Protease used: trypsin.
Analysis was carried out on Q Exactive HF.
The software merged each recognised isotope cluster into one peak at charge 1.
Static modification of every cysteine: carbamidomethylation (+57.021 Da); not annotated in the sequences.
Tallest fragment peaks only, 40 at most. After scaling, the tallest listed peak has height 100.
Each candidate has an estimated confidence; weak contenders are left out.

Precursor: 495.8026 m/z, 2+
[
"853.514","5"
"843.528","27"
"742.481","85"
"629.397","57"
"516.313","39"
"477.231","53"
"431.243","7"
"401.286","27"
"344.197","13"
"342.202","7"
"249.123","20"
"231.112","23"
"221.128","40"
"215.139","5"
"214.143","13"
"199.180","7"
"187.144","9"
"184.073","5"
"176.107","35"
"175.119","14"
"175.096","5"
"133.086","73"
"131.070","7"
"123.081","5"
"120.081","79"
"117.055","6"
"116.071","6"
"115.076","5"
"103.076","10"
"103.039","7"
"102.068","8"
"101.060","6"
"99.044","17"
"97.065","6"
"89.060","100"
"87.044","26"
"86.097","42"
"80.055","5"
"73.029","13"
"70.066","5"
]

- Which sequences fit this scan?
  1) FTLLDLLR, probability 90%
2) FTILDLIR, probability 5%

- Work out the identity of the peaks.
  175.119 y1+; 401.286 y3+; 516.313 y4+; 629.397 y5+; 742.481 y6+; 843.528 y7+; 249.123 b2+; 231.112 b2-H2O+; 344.197 b3-H2O+; 221.128 a2+; 187.144 internal-TL-CO; 215.139 internal-TL; 342.202 internal-LLD; 86.097 imm(L/I); 120.081 imm(F)

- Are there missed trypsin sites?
  None present.

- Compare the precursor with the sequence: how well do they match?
  Computed m/z 495.8028, giving -0.3 ppm error.

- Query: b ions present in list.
  b2.